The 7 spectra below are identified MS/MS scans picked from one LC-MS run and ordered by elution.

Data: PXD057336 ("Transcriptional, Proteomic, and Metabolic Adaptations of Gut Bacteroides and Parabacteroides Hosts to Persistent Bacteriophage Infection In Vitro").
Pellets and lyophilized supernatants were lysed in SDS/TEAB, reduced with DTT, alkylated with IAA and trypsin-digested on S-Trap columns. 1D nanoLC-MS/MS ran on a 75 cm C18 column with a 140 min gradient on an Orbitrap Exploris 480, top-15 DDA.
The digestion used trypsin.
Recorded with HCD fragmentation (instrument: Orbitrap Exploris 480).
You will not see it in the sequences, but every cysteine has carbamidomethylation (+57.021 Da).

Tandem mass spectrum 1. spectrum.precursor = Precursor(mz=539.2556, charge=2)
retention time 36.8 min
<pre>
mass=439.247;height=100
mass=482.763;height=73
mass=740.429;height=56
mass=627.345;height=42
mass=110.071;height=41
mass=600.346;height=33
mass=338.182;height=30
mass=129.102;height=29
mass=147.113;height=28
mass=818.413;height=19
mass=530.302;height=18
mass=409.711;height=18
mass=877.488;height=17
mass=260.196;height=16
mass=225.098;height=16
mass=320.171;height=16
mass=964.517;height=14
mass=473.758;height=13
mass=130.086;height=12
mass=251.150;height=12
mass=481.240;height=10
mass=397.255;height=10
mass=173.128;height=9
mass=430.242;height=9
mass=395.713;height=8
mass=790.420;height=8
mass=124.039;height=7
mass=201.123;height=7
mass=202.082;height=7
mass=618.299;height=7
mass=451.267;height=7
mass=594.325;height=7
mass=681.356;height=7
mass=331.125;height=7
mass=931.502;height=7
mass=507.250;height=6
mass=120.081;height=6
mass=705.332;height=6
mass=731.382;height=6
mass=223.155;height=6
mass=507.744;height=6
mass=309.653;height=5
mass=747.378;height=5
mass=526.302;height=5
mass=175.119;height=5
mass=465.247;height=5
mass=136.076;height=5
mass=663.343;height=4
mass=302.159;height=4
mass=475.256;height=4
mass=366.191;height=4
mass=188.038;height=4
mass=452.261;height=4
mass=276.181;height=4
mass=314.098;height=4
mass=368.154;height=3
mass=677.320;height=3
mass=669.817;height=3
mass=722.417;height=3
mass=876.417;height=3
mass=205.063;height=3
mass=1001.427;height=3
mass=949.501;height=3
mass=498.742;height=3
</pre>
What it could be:
#1 SNEM[Oxidation]PSQLR, probability 90%
Assigned peaks: 175.119 is y1 +R, 600.346 is y5, 747.378 is y6 +M[Oxidation], 876.417 is y7 +E, 202.082 is b2 +SN, 331.125 is b3 +E, 314.098 is b3-NH3, 507.250 is parent-CH4SO++
Likely interfering peptide: ISHLTEHLK/2 at m/z 539.31, with 147.113 is y1, 201.123 is b2, 260.196 is y2, 338.182 is b3, 397.255 is y3, 451.267 is b4, 627.345 is y5, 681.356 is b6, 740.429 is y6, 818.413 is b7, 877.488 is y7, 931.502 is b8, 964.517 is y8

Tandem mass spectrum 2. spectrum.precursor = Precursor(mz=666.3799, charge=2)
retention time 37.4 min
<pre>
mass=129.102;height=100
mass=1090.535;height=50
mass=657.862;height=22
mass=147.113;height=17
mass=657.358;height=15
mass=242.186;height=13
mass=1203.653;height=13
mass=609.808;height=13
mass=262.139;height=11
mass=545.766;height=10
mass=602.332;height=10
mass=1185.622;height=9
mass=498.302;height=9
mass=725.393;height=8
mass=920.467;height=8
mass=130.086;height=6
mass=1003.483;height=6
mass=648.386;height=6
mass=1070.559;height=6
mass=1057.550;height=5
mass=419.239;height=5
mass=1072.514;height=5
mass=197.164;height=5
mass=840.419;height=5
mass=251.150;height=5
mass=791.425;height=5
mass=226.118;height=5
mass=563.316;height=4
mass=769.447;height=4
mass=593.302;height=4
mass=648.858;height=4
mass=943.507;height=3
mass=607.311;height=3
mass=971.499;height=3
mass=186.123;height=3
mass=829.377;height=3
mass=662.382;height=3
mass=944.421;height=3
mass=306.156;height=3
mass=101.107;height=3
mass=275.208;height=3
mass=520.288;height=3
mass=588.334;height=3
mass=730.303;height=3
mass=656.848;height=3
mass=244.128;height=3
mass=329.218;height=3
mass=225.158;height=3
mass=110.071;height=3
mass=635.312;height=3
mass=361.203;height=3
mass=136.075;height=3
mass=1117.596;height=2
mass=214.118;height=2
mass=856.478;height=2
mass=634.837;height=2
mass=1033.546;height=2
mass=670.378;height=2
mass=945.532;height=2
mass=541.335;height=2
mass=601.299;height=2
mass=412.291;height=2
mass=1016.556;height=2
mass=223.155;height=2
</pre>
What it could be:
#1 KLGLEEVSSNKK, probability 99%
Assigned peaks: 147.113 is y1 +K, 275.208 is y2 +K, 563.316 is y5 +SSN, 662.382 is y6 +V, 791.425 is y7 +E, 920.467 is y8 +E, 1033.546 is y9 +L, 1203.653 is y11 +LG, 602.332 is y11++, 242.186 is b2 +KL, 412.291 is b4 +GL, 541.335 is b5 +E, 670.378 is b6 +E, 769.447 is b7 +V, 856.478 is b8 +S, 943.507 is b9 +S, 1057.550 is b10 +N, 129.102 is y1-H2O, 130.086 is y1-NH3, 225.158 is b2-NH3, 101.107 is a1, 657.862 is parent-NH3++
Likely interfering peptide: LKSYDHNLVDK/2 at m/z 666.35, with 262.139 is y2, 329.218 is b3, 588.334 is y5, 607.311 is b5, 725.393 is y6, 840.419 is y7, 971.499 is b8, 1003.483 is y8, 1070.559 is b9

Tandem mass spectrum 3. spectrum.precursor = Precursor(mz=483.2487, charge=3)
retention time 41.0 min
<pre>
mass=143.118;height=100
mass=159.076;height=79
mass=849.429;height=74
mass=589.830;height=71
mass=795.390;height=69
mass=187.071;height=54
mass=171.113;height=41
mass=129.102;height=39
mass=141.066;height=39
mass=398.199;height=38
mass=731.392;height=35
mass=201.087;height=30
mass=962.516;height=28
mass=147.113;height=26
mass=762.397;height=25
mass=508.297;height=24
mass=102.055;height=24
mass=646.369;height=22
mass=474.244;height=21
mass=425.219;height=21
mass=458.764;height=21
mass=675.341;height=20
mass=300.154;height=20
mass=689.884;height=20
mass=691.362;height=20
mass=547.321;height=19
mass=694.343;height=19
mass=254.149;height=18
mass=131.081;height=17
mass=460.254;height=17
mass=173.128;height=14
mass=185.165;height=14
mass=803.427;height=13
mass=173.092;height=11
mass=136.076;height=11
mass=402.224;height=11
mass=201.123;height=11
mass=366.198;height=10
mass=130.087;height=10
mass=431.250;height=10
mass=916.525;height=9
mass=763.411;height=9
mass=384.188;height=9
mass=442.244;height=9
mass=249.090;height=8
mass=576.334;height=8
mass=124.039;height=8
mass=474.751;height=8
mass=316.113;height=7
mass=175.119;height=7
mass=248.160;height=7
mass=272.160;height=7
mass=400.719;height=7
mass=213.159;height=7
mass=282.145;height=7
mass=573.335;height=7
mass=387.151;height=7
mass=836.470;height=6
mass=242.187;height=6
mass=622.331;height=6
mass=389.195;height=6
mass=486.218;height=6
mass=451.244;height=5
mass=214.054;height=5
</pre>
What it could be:
#1 GEEAVISADDSKVK, probability 99%
Assigned peaks: 147.113 is y1 +K, 576.334 is y5, 691.362 is y6 +D, 762.397 is y7 +A, 849.429 is y8 +S, 425.219 is y8++, 962.516 is y9 +I, 187.071 is b2 +GE, 316.113 is b3 +E, 387.151 is b4 +A, 486.218 is b5 +V, 129.102 is y1-H2O, 130.087 is y1-NH3, 622.331 is y12-H2O++, 159.076 is a2, 254.149 is int(ISA-H2O), 272.160 is int(ISA), 282.145 is int(EAV-H2O), 300.154 is int(EAV), 102.055 is Imm-E

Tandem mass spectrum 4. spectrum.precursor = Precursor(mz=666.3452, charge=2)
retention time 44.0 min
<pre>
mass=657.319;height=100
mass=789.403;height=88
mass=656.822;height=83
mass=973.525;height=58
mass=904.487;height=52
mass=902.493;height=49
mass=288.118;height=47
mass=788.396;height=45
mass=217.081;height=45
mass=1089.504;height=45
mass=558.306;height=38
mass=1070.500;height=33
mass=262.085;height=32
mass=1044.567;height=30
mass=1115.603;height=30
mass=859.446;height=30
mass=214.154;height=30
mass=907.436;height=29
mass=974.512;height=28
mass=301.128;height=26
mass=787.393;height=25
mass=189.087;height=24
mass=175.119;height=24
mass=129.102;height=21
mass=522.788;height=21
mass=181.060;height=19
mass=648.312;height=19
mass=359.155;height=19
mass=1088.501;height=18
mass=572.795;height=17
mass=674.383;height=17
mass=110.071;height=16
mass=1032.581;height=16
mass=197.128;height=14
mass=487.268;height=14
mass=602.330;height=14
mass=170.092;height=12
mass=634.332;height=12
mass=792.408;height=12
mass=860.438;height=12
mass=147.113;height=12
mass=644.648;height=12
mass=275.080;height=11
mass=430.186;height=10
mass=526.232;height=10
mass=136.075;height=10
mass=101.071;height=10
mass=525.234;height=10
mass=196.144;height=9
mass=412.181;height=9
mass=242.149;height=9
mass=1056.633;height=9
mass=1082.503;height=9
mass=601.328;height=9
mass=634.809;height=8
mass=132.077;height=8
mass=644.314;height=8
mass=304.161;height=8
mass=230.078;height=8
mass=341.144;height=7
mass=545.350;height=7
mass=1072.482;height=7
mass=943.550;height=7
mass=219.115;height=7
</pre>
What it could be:
#1 SEAAALDEKLER, probability 99%
Assigned peaks: 175.119 is y1 +R, 304.161 is y2 +E, 674.383 is y5 +EKL, 789.403 is y6 +D, 902.493 is y7 +L, 973.525 is y8 +A, 487.268 is y8++, 1044.567 is y9 +A, 522.788 is y9++, 1115.603 is y10 +A, 558.306 is y10++, 217.081 is b2 +SE, 288.118 is b3 +A, 359.155 is b4 +A, 341.144 is b4-H2O, 412.181 is b5-H2O, 189.087 is a2

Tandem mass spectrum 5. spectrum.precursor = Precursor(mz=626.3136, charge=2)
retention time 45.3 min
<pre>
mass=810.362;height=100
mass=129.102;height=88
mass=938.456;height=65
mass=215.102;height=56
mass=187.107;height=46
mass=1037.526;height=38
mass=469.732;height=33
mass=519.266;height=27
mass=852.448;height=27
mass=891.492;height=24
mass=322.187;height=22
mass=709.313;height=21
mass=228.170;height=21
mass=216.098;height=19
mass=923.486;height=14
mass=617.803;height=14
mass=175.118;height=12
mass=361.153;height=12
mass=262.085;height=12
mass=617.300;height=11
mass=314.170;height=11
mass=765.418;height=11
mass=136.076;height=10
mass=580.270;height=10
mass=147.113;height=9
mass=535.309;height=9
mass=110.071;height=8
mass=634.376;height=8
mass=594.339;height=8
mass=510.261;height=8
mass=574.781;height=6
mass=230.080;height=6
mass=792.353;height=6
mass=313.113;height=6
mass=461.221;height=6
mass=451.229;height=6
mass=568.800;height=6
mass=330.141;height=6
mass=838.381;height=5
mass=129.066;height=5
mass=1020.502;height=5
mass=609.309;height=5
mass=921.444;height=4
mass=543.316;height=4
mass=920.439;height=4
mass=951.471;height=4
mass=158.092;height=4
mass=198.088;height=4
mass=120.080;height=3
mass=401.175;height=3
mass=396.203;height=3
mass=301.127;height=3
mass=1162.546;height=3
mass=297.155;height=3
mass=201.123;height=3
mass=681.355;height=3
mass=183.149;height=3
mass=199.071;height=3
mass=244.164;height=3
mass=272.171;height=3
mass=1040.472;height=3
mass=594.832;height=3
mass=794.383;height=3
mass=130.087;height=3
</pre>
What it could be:
#1 DVVKTEEEFR, probability 99%
Assigned peaks: 175.118 is y1 +R, 322.187 is y2 +F, 451.229 is y3 +E, 580.270 is y4 +E, 709.313 is y5 +E, 810.362 is y6 +T, 938.456 is y7 +K, 469.732 is y7++, 1037.526 is y8 +V, 519.266 is y8++, 568.800 is y9++ +V, 215.102 is b2 +DV, 314.170 is b3 +V, 543.316 is b5 +KT, 158.092 is y1-NH3, 792.353 is y6-H2O, 920.439 is y7-H2O, 461.221 is y7-NH3++, 1020.502 is y8-NH3, 510.261 is y8-H2O++, 187.107 is a2, 617.803 is parent-NH3++, 228.170 is int(VK), 120.080 is Imm-F, 921.444 is y7-H2O isotope
Likely interfering peptide: TNNASMVTSSLK/2 at m/z 626.81, with 147.113 is y1, 216.098 is b2, 330.141 is b3, 401.175 is b4, 535.309 is y5, 634.376 is y6, 765.418 is y7, 852.448 is y8, 923.486 is y9

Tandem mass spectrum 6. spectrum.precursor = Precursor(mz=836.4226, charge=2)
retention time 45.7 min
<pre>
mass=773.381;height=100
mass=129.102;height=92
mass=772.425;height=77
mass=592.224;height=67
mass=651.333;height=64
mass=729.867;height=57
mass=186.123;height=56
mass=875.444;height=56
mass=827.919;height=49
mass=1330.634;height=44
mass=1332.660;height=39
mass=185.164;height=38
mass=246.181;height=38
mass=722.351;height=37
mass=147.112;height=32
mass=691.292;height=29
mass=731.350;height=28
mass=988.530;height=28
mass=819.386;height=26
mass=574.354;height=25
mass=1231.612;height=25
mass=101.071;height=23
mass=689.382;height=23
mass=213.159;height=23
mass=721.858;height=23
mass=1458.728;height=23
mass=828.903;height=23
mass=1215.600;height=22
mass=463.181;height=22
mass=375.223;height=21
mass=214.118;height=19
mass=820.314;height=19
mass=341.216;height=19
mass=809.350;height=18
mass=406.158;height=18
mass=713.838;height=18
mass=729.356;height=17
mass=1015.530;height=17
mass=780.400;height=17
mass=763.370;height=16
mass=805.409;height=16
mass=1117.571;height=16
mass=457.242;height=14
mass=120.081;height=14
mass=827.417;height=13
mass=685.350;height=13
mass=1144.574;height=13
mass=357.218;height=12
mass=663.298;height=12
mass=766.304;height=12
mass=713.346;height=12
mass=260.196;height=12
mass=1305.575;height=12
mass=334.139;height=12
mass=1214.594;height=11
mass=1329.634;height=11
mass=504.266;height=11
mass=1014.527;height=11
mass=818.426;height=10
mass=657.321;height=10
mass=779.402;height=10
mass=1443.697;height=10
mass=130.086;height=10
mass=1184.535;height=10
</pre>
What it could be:
#1 DVKDAEAEYNKYVK, probability 90%
Assigned peaks: 147.112 is y1 +K, 246.181 is y2 +V, 1014.527 is y8, 1214.594 is y10 +AE, 1329.634 is y11 +D, 729.356 is y12++ +K, 713.838 is b12++, 763.370 is b13++ +V, 129.102 is y1-H2O, 130.086 is y1-NH3, 827.417 is parent-H2O++

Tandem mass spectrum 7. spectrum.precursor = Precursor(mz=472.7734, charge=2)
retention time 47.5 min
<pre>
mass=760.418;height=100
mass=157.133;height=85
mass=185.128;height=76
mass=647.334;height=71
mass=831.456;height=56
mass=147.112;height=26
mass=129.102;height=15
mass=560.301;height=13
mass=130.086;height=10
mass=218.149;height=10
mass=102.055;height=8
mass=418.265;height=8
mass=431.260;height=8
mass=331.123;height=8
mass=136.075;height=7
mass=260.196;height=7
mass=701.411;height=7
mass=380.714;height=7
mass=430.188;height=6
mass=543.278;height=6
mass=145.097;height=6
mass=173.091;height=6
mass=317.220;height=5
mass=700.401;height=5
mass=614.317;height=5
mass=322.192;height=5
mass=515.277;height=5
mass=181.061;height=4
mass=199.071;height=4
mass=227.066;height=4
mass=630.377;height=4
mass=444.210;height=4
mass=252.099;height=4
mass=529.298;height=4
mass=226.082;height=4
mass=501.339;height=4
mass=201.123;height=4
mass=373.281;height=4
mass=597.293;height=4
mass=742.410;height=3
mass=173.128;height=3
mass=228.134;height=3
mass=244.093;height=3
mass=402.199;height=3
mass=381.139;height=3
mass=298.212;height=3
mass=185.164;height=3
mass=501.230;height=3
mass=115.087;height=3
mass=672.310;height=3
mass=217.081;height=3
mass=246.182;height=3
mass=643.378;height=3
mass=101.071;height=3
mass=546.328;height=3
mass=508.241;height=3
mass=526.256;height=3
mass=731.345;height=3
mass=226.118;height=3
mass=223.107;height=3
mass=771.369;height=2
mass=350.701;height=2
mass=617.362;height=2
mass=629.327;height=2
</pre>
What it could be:
#1 LALSENVAK, probability 99%
Assigned peaks: 147.112 is y1 +K, 218.149 is y2 +A, 317.220 is y3 +V, 431.260 is y4 +N, 560.301 is y5 +E, 647.334 is y6 +S, 760.418 is y7 +L, 380.714 is y7++, 831.456 is y8 +A, 185.128 is b2 +LA, 298.212 is b3 +L, 129.102 is y1-H2O, 130.086 is y1-NH3, 201.123 is y2-NH3, 543.278 is y5-NH3, 629.327 is y6-H2O, 742.410 is y7-H2O, 157.133 is a2, 199.071 is int(SE-H2O), 217.081 is int(SE), 226.082 is int(EN-H2O), 244.093 is int(EN), 331.123 is int(SEN), 444.210 is int(LSEN), 102.055 is Imm-E